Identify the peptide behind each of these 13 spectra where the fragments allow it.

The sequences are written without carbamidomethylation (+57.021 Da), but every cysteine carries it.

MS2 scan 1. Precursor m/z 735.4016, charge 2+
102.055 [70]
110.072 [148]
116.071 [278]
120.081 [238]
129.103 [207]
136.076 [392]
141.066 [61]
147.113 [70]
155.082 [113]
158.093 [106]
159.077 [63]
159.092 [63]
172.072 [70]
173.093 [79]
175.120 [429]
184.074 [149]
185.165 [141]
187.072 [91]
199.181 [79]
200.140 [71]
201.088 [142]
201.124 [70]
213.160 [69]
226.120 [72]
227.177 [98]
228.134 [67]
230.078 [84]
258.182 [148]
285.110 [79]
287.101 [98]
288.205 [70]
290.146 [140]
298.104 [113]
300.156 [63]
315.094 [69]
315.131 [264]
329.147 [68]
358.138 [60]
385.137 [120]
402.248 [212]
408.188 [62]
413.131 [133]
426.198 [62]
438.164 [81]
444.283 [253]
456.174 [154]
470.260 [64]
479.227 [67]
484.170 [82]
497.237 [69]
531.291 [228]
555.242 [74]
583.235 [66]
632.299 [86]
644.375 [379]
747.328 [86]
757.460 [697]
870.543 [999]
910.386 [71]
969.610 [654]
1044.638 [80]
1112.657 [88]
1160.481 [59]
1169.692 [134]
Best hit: ADNGE[Methyl]VILLENLR
ID confidence: strong, 85%
Backbone bonds with an ion: 11 of 12
Protein's organism: Neurospora crassa
Peaks accounted for: {"y1 +R": 175.120, "y2 +L": 288.205, "y3 +N": 402.248, "y4 +E": 531.291, "y5 +L": 644.375, "y6 +L": 757.460, "y7 +I": 870.543, "y8 +V": 969.610, "y10 +GE[Methyl]": 1169.692, "b2 +AD": 187.072, "b4 +NG": 358.138, "y1-17": 158.093, "b5-17": 484.170, "b6-17": 583.235, "a2": 159.077, "NG internal": 172.072, "GE[Methyl]-28 internal": 173.093, "VI-28 internal": 185.165, "IL-28 internal": 199.181, "NL-28 internal": 200.140, "GE[Methyl] internal": 201.088, "VI internal": 213.160, "IL internal": 227.177, "NL internal": 228.134, "DN internal": 230.078, "DNG internal": 287.101, "GE[Methyl]V internal": 300.156, "NGE[Methyl] internal": 315.131, "LLEN internal": 470.260, "immonium E": 102.055}

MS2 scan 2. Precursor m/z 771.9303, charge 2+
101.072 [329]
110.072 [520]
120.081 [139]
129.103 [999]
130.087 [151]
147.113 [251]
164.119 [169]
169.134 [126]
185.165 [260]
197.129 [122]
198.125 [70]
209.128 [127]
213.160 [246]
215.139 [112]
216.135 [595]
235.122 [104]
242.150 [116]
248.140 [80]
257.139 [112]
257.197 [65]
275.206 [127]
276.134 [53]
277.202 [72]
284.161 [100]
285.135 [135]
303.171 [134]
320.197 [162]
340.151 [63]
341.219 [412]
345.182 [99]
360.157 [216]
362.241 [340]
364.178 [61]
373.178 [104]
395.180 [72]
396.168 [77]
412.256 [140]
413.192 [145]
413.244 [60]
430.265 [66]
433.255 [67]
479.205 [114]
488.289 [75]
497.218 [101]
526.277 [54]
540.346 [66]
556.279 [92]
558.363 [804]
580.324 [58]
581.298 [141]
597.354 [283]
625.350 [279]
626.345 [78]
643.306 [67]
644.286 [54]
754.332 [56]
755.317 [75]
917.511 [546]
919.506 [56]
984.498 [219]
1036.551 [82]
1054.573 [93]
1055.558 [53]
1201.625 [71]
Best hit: VLQFHPFDPVSKK isolated at M+1
ID confidence: very strong, 99%
Backbone bonds with an ion: 8 of 12
Peaks accounted for: {"y1 +K": 147.113, "y2 +K": 275.206, "y3 +S": 362.241, "y5 +PV": 558.363, "y8 +PFD": 917.511, "y9 +H": 1054.573, "b2 +VL": 213.160, "b3 +Q": 341.219, "b4 +F": 488.289, "b5 +H": 625.350, "b8 +PFD": 984.498, "y1-18": 129.103, "y1-17": 130.087, "y2-18": 257.197, "y5-18": 540.346, "y9-18": 1036.551, "a2": 185.165, "a5": 597.354, "PV-28 internal": 169.134, "PV internal": 197.129, "SK-18 internal": 198.125, "SK internal": 216.135, "HP internal": 235.122, "LQ internal": 242.150, "QF-28 internal": 248.140, "FH-28 internal": 257.139, "QF internal": 276.134, "PVS internal": 284.161, "FH internal": 285.135, "PFD internal": 360.157, "PVSK internal": 412.256, "QFH internal": 413.192, "HPFD internal": 497.218, "LQFH internal": 526.277, "PFDPV internal": 556.279, "PFDPVS internal": 643.306, "immonium Q": 101.072, "immonium H": 110.072, "immonium F": 120.081}

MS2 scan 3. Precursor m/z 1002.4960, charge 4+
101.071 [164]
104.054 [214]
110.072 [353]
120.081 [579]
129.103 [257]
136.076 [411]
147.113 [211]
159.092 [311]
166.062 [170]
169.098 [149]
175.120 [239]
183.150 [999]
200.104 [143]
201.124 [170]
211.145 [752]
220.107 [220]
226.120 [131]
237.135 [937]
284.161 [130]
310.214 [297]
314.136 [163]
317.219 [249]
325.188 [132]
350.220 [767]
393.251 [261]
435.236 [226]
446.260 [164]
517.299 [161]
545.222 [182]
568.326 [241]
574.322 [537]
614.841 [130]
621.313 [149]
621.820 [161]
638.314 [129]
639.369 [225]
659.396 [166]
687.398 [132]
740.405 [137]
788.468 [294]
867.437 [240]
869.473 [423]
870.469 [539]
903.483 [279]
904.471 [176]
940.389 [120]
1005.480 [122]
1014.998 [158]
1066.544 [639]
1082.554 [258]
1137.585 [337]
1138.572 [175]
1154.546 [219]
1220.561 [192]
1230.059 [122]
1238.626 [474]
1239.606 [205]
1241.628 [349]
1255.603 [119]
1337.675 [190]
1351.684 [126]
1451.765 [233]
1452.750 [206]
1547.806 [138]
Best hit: VHIFAATSQNWLAMSHGSATQSMPIVTAYDTLGAEGLK isolated at M+3
ID confidence: moderate, 80%
Alternatives: VHIFAATSQNWLAMSHGSATQ[Deamidated]SMPIVTAYDTLGAEGLK isolated at M+2, very weak, 15%
A deamidated peptide is hard to tell from a heavier isotope of the unmodified one.
Protein's organism: Neurospora crassa
Peaks accounted for (first sequence): {"y1 +K": 147.113, "y3 +GL": 317.219, "y4 +E": 446.260, "y5 +A": 517.299, "y6 +G": 574.322, "y7 +L": 687.398, "y9 +DT": 903.483, "y10 +Y": 1066.544, "y11 +A": 1137.585, "y12 +T": 1238.626, "y13 +V": 1337.675, "y15 +PI": 1547.806, "b2 +VH": 237.135, "b3 +I": 350.220, "b5 +FA": 568.326, "b6 +A": 639.369, "b7 +T": 740.405, "b11": 1255.603, "b19^2": 1005.480, "y1-18": 129.103, "b12-17": 1351.684, "b22-18^2": 1154.546, "b23-17^2": 1220.561, "PI-28 internal": 183.150, "VT internal": 201.124, "PI internal": 211.145, "PIV internal": 310.214, "immonium Q": 101.071, "immonium M": 104.054, "immonium H": 110.072, "immonium F": 120.081, "immonium Y": 136.076, "immonium W": 159.092}

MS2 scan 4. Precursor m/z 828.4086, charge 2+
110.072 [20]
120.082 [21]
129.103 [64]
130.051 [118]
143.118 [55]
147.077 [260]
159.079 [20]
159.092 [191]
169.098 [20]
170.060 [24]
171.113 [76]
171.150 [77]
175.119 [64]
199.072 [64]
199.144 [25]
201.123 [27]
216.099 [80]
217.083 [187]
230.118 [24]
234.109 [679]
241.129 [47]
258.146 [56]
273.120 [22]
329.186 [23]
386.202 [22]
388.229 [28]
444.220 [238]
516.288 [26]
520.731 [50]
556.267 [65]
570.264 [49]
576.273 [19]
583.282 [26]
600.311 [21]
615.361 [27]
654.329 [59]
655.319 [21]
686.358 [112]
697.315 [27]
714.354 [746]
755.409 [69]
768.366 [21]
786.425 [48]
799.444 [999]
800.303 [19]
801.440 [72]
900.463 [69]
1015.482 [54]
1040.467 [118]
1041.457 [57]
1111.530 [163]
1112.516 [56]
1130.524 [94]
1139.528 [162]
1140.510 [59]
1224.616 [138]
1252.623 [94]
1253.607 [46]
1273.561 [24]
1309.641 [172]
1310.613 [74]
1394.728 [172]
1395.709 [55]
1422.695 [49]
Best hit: TGN[Deamidated]AGPRPACGVIGISQ
ID confidence: moderate, 70%
Peaks accounted for: {"y1 +Q": 147.077, "y2 +S": 234.109, "b2 +TG": 159.079, "b7": 655.319, "b11": 1040.467, "b11^2": 520.731, "b12 +V": 1139.528, "b12^2": 570.264, "b13 +I": 1252.623, "b14 +G": 1309.641, "b15 +I": 1422.695, "y1-17": 130.051, "y2-18": 216.099, "y2-17": 217.083, "y3-18": 329.186, "y4-18": 386.202, "a12": 1111.530, "a13": 1224.616, "a15": 1394.728, "GIS internal": 258.146}

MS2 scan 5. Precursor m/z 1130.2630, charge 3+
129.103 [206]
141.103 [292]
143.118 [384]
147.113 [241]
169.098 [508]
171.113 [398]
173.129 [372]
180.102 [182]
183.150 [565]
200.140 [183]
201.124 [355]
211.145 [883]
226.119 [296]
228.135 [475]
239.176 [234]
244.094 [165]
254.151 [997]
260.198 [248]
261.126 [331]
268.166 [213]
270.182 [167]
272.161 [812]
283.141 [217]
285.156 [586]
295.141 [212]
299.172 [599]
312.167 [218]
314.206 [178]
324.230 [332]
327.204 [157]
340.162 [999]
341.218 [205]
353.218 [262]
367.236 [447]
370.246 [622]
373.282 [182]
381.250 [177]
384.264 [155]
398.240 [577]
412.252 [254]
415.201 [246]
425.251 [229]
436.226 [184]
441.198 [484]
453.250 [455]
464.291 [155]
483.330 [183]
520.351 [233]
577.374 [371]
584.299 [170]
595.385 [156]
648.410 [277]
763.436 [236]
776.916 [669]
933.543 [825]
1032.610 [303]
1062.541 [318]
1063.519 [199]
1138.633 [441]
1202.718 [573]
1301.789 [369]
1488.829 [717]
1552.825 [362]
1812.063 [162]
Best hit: TVLMM[Oxidation]GGKVEPIDDMPAGNIVGLVGIDQFLLK isolated at M+2
ID confidence: weak, 55%
Alternatives: TVLM[Oxidation]MGGKVEPIDDMPAGNIVGLVGIDQFLLK isolated at M+2, very weak, 25%; TVLM[Oxidation]MGGKVEPIDDMPAGN[Deamidated]IVGLVGIDQFLLK isolated at M+1, very weak, 5%
Protein's organism: Neurospora crassa
Peaks accounted for (first sequence): {"y1 +K": 147.113, "y2 +L": 260.198, "y3 +L": 373.282, "y4 +F": 520.351, "y5 +Q": 648.410, "y6 +D": 763.436, "y8 +GI": 933.543, "y9 +V": 1032.610, "y11 +GL": 1202.718, "y12 +V": 1301.789, "b2 +TV": 201.124, "b3 +L": 314.206, "b10": 1062.541, "y1-18": 129.103, "a2": 173.129, "PAG internal": 226.119, "IVG internal": 270.182, "GNI internal": 285.156, "NIV internal": 327.204, "PAGN internal": 340.162, "PIDD internal": 441.198, "PAGNI internal": 453.250}

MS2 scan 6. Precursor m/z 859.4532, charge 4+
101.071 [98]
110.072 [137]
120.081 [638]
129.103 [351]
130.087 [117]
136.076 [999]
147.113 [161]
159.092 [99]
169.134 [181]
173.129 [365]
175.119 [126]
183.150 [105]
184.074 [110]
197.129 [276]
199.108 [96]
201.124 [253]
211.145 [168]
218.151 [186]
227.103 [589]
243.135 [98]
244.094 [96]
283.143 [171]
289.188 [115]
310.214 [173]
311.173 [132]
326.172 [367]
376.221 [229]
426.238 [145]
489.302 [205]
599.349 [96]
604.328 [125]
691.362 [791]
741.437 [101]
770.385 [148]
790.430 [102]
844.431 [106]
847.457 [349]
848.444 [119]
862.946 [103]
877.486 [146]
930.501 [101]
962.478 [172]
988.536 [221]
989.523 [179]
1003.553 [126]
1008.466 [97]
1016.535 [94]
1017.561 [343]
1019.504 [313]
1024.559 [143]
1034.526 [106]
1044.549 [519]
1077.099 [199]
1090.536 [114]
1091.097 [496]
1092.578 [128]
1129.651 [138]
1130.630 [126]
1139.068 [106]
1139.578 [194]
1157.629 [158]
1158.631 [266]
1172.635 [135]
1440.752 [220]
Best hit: SLEIRPYANLPADQRPVLFYAGDGVSDLSAAK isolated at M+1
ID confidence: very strong, 99%
Backbone bonds with an ion: 21 of 31
Protein's organism: Neurospora crassa
Peaks accounted for: {"y1 +K": 147.113, "y2 +A": 218.151, "y3 +A": 289.188, "y4 +S": 376.221, "y5 +L": 489.302, "y6 +D": 604.328, "y7 +S": 691.362, "y8 +V": 790.430, "y9 +G": 847.457, "y10 +D": 962.478, "y11 +G": 1019.504, "y12 +A": 1090.536, "y22^2": 1139.068, "b2 +SL": 201.124, "b5 +EIR": 599.349, "b8 +PYA": 930.501, "b9 +N": 1044.549, "b10 +L": 1157.629, "b13 +PAD": 1440.752, "b15^2 +QR": 862.946, "b18^2 +PVL": 1017.561, "b19^2 +F": 1091.097, "b20^2 +Y": 1172.635, "y1-18": 129.103, "y1-17": 130.087, "a2": 173.129, "PV-28 internal": 169.134, "LP-28 internal": 183.150, "PV internal": 197.129, "LP internal": 211.145, "LE internal": 243.135, "DQ internal": 244.094, "PVL internal": 310.214, "immonium Q": 101.071, "immonium F": 120.081, "immonium Y": 136.076, "y22^2 isotope": 1139.578, "b10 isotope": 1158.631}

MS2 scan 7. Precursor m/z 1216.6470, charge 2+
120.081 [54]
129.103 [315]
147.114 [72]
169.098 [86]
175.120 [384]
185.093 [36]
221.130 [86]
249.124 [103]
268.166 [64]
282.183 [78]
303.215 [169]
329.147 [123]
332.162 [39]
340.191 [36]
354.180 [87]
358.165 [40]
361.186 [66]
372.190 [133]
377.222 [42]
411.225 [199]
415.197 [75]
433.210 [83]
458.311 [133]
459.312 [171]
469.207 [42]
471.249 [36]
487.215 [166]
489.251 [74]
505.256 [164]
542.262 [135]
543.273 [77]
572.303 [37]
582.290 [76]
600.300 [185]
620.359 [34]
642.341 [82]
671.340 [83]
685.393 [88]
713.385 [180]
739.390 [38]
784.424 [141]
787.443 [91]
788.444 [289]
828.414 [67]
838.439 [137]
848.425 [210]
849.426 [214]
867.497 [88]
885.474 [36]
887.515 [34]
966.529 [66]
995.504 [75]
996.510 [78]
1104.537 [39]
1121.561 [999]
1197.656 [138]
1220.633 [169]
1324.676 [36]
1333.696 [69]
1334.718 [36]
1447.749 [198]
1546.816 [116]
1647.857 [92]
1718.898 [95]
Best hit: GGKEDLLATVNLVPGESVYGEKR isolated at M+1
ID confidence: very strong, 99%
Backbone bonds with an ion: 13 of 22
Protein's organism: Neurospora crassa
Peaks accounted for: {"y1 +R": 175.120, "y2 +K": 303.215, "y7": 838.439, "y10 +PGE": 1121.561, "y11 +V": 1220.633, "y12 +L": 1333.696, "y13 +N": 1447.749, "y14 +V": 1546.816, "y15 +T": 1647.857, "y16 +A": 1718.898, "b4": 372.190, "b5 +D": 487.215, "b6 +L": 600.300, "b7 +L": 713.385, "b8 +A": 784.424, "b9 +T": 885.474, "y10-17": 1104.537, "b4-18": 354.180, "b5-18": 469.207, "b6-18": 582.290, "b10-18": 966.529, "a6": 572.303, "a7": 685.393, "EDLL internal": 471.249}

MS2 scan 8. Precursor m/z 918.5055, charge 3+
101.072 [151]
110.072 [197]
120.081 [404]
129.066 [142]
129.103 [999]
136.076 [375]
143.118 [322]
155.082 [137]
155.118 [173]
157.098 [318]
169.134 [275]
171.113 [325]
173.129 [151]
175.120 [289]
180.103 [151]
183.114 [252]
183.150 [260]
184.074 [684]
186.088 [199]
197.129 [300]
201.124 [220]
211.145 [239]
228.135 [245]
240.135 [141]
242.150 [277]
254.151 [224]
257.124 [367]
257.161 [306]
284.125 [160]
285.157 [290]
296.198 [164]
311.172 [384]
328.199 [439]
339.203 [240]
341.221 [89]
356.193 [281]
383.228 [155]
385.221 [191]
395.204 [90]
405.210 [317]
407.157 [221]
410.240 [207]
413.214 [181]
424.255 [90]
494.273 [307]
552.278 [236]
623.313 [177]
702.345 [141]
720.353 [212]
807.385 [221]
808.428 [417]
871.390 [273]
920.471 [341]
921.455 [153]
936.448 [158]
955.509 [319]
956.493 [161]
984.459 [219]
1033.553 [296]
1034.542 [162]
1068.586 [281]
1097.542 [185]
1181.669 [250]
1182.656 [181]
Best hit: GVAGAGVLSIYDQLQVLLFGKAFKGGSG isolated at M+1
ID confidence: strong, 85%
Backbone bonds with an ion: 12 of 27
Protein's organism: Neurospora crassa
Peaks accounted for: {"y5": 405.210, "y6 +F": 552.278, "y7 +A": 623.313, "y9 +GK": 808.428, "y10 +F": 955.509, "y11 +L": 1068.586, "y12 +L": 1181.669, "b2 +GV": 157.098, "b3 +A": 228.135, "b4 +G": 285.157, "b5 +A": 356.193, "b6 +G": 413.214, "b6-18": 395.204, "b7-18": 494.273, "a2": 129.103, "a4": 257.161, "a5": 328.199, "a6": 385.221, "GAG internal": 186.088, "AGAG internal": 257.124, "LQV internal": 341.221, "YDQ internal": 407.157, "immonium Q": 101.072, "immonium F": 120.081, "immonium Y": 136.076}

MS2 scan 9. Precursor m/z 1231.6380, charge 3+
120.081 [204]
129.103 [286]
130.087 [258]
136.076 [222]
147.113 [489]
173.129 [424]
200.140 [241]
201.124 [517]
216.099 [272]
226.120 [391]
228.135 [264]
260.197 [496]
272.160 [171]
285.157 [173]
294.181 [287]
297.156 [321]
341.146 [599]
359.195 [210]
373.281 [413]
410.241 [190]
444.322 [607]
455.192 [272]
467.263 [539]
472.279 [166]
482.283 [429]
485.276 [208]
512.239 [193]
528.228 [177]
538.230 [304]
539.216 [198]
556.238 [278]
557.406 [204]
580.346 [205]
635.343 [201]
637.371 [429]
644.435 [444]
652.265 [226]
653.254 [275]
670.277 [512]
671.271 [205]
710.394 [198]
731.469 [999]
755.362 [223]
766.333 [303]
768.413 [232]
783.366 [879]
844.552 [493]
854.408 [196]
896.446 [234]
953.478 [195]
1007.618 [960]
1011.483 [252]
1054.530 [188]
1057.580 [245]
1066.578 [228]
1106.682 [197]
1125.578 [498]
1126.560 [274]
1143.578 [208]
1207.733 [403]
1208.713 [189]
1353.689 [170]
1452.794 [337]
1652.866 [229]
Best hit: SLLGGGLGMGGATAPGADNTNLIDNSETVYISSLALLK isolated at M+2
ID confidence: moderate, 75%
Alternatives: SLLGGGLGMGGATAPGADNTN[Deamidated]LIDNSETVYISSLALLK isolated at M+1, very weak, 5%; SLLGGGLGMGGATAPGADN[Deamidated]TNLIDNSETVYISSLALLK isolated at M+1, very weak, 5%
A deamidated peptide is hard to tell from a heavier isotope of the unmodified one.
Protein's organism: Neurospora crassa
Peaks accounted for (first sequence): {"y1 +K": 147.113, "y2 +L": 260.197, "y3 +L": 373.281, "y4 +A": 444.322, "y5 +L": 557.406, "y6 +S": 644.435, "y7 +S": 731.469, "y8 +I": 844.552, "y9 +Y": 1007.618, "y10 +V": 1106.682, "y11 +T": 1207.733, "y15": 1652.866, "b2 +SL": 201.124, "b6": 485.276, "b14": 1143.578, "y1-18": 129.103, "y1-17": 130.087, "b5-18": 410.241, "b6-18": 467.263, "b7-18": 580.346, "b8-18": 637.371, "b9-18": 768.413, "b12-18": 953.478, "b13-18": 1054.530, "b14-18": 1125.578, "a2": 173.129, "NL-28 internal": 200.140, "NT internal": 216.099, "APG internal": 226.120, "NL internal": 228.135, "SLA internal": 272.160, "LGGG internal": 285.157, "APGA internal": 297.156, "PGAD internal": 341.146, "SSLA internal": 359.195, "PGADN internal": 455.192, "PGADNT internal": 556.238, "immonium Y": 136.076}

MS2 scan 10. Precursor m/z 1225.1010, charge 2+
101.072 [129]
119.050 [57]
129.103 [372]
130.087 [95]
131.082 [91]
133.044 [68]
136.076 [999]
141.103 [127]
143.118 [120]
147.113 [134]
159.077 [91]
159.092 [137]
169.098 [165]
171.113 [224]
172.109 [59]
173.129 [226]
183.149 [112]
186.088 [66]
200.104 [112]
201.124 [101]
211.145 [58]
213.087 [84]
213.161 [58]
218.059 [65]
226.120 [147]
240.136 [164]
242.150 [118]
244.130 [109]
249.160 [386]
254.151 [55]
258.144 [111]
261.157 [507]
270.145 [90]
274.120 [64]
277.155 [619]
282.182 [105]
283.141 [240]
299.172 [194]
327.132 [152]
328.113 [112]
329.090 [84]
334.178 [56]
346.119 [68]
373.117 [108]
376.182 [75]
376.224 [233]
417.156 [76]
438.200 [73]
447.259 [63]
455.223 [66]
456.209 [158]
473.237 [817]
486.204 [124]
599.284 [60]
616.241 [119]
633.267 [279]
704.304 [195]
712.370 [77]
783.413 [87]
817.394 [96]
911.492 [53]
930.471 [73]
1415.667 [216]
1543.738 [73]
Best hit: YLVAQGCIKPLCDLLACPDNK isolated at M+1
ID confidence: moderate, 65%
Alternatives: YLVAQ[Deamidated]GCIKPLCDLLACPDNK, very weak, 35%
A deamidated peptide is hard to tell from a heavier isotope of the unmodified one.
Protein's organism: Neurospora crassa
Peaks accounted for (first sequence): {"y1 +K": 147.113, "y2 +N": 261.157, "y3 +D": 376.182, "y4 +P": 473.237, "y5 +C": 633.267, "y6 +A": 704.304, "y7 +L": 817.394, "y8 +L": 930.471, "y12": 1415.667, "b2 +YL": 277.155, "b3 +V": 376.224, "b4 +A": 447.259, "y1-18": 129.103, "y1-17": 130.087, "y2-17": 244.130, "y4-18": 455.223, "y4-17": 456.209, "y5-17": 616.241, "a2": 249.160, "VA-28 internal": 143.118, "VA internal": 171.113, "AQ-28 internal": 172.109, "PL-28 internal": 183.149, "QG internal": 186.088, "AQ internal": 200.104, "PL internal": 211.145, "PD internal": 213.087, "LV internal": 213.161, "GC internal": 218.059, "CI internal": 274.120, "VAQ internal": 299.172, "PDN internal": 327.132, "QGC internal": 346.119, "CPD internal": 373.117, "AQGC internal": 417.156, "PLCD internal": 486.204, "PLCDL internal": 599.284, "PLCDLL internal": 712.370, "immonium Q": 101.072, "immonium C(cam)": 133.044, "immonium Y": 136.076}

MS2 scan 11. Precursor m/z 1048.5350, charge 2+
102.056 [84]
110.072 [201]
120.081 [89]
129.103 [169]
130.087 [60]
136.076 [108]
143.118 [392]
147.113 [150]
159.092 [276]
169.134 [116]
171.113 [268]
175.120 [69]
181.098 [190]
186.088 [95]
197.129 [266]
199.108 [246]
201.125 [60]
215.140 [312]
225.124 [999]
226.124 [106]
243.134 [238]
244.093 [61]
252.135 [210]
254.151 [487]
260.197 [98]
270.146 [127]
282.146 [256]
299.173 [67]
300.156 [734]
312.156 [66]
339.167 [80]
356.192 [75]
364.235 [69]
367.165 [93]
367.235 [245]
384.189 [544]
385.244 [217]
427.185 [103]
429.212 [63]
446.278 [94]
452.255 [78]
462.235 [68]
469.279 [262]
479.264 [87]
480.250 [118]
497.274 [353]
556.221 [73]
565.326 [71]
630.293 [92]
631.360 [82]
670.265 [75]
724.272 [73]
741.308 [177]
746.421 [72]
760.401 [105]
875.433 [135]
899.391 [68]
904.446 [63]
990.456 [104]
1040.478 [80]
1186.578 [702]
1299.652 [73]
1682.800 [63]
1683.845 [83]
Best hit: ELGIPTAN[Deamidated]LPVDDENAWIK
ID confidence: moderate, 75%
Alternatives: ELGIPTANLPVDDENAWIK isolated at M+1, very weak, 15%
A deamidated peptide is hard to tell from a heavier isotope of the unmodified one.
Protein's organism: Neurospora crassa
Peaks accounted for (first sequence): {"y1 +K": 147.113, "y2 +I": 260.197, "y3 +W": 446.278, "y5 +NA": 631.360, "y6 +E": 760.401, "y7 +D": 875.433, "y8 +D": 990.456, "y10 +PV": 1186.578, "y11 +L": 1299.652, "y15": 1683.845, "b2 +EL": 243.134, "b3 +G": 300.156, "y1-18": 129.103, "y1-17": 130.087, "b2-18": 225.124, "b3-18": 282.146, "a1": 102.056, "a2": 215.140, "LG-28 internal": 143.118, "PV-28 internal": 169.134, "LG internal": 171.113, "PT-18 internal": 181.098, "NA internal": 186.088, "PV internal": 197.129, "PT internal": 199.108, "EN internal": 244.093, "PTA-18 internal": 252.135, "PTA internal": 270.146, "PVD internal": 312.156, "PVDD internal": 427.185, "PVDDEN internal": 670.265, "immonium W": 159.092}

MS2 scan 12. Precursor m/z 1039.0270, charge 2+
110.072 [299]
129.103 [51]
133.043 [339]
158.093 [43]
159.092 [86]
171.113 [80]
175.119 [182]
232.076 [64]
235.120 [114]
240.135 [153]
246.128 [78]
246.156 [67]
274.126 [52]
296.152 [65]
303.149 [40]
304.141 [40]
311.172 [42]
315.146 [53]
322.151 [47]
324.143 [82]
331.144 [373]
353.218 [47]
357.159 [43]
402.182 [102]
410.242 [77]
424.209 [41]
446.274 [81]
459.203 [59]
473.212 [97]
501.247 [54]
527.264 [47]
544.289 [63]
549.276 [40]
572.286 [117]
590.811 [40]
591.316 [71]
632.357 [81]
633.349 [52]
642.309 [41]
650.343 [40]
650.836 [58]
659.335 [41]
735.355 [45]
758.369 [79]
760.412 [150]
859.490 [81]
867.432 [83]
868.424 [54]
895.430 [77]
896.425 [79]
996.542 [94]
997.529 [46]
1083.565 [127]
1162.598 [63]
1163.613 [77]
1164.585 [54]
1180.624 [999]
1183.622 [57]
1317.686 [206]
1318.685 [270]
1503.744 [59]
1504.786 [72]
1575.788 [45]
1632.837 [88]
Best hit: VACIGAWHPSHVQWTVAR isolated at M+2
ID confidence: very strong, 99%
Backbone bonds with an ion: 14 of 17
Protein's organism: Neurospora crassa
Peaks accounted for: {"y1 +R": 175.119, "y2 +A": 246.156, "y4 +TV": 446.274, "y5 +W": 632.357, "y6 +Q": 760.412, "y7 +V": 859.490, "y8 +H": 996.542, "y9 +S": 1083.565, "y10 +P": 1180.624, "y10^2": 590.811, "y11 +H": 1317.686, "y11^2": 659.335, "y12 +W": 1503.744, "b2 +VA": 171.113, "b3 +C": 331.144, "b5 +IG": 501.247, "b6 +A": 572.286, "b7 +W": 758.369, "b8 +H": 895.430, "y1-17": 158.093, "y10-18": 1162.598, "y10-17": 1163.613, "y11-18^2": 650.343, "y11-17^2": 650.836, "a3": 303.149, "a6": 544.289, "a8": 867.432, "AC internal": 232.076, "HP internal": 235.120, "HPS-18 internal": 304.141, "QW internal": 315.146, "HPS internal": 322.151, "ACIG internal": 402.182, "PSHVQ internal": 549.276, "PSHVQW internal": 735.355, "immonium H": 110.072, "immonium C(cam)": 133.043, "immonium W": 159.092, "y10^2 isotope": 591.316, "y11 isotope": 1318.685}

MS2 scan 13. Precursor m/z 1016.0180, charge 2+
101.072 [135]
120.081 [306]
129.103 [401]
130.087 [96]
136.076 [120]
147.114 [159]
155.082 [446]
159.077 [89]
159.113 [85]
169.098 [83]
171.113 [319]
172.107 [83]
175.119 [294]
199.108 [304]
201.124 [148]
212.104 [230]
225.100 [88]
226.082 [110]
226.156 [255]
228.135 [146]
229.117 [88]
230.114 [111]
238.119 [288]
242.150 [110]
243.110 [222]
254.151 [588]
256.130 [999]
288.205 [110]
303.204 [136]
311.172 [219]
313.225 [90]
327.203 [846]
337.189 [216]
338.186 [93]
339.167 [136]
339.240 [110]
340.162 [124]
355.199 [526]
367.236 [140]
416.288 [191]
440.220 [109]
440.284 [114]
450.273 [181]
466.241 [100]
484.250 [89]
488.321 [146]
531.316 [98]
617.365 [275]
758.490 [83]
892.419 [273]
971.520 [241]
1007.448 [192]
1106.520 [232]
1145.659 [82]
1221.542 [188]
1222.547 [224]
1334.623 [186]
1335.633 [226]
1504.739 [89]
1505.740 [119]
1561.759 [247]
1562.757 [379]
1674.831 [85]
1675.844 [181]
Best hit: TPGVIGGLLDVDCDESIIR isolated at M+2
ID confidence: very strong, 99%
Backbone bonds with an ion: 14 of 18
Protein's organism: Neurospora crassa
Peaks accounted for: {"y1 +R": 175.119, "y2 +I": 288.205, "y4 +SI": 488.321, "y5 +E": 617.365, "y7 +CD": 892.419, "y8 +D": 1007.448, "y9 +V": 1106.520, "y10 +D": 1221.542, "y11 +L": 1334.623, "y13 +GL": 1504.739, "y14 +G": 1561.759, "y15 +I": 1674.831, "b2 +TP": 199.108, "b3 +G": 256.130, "b4 +V": 355.199, "b3-18": 238.119, "b4-18": 337.189, "b5-18": 450.273, "a2": 171.113, "a3": 228.135, "a4": 327.203, "PGV internal": 254.151, "PGVI internal": 367.236, "y10 isotope": 1222.547, "y11 isotope": 1335.633, "y13 isotope": 1505.740, "y14 isotope": 1562.757, "y15 isotope": 1675.844}

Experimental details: Sampled organism(s): Neurospora crassa. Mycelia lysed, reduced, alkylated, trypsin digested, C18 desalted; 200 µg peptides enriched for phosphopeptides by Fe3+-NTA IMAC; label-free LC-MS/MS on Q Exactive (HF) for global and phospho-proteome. The proteins underwent trypsin digestion.